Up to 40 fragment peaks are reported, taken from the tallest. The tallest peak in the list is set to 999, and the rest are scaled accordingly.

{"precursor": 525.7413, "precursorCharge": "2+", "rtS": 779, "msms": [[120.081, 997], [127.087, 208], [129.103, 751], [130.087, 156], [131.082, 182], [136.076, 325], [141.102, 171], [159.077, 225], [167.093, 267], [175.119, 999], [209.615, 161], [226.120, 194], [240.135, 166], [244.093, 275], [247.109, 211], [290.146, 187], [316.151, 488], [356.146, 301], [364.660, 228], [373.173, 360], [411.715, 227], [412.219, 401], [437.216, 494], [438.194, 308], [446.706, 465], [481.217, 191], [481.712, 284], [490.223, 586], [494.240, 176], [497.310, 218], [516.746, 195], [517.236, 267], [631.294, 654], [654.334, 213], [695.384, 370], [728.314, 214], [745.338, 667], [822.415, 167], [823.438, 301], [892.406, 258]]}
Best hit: ASFNH[+57.0215]FDR (likely)
Annotated peaks: 120.081 = imm F, 131.082 = a2+, 159.077 = b2+, 175.119 = y1+, 290.146 = y2+, 316.151 = y4++, 364.660 = y5-NH3++, 373.173 = y5++, 437.216 = y3+, 438.194 = y6-NH3++, 446.706 = y6++, 481.217 = y7-H2O++, 481.712 = y7-NH3++, 490.223 = y7++, 631.294 = y4+, 728.314 = y5-NH3+, 745.338 = y5+, 892.406 = y6+

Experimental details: Biological source: Mus musculus. Experimental condition: extract: gel band, in-gel tryptic digest. Protease used: trypsin. Spectra were acquired by HCD fragmentation; the instrument was Q Exactive.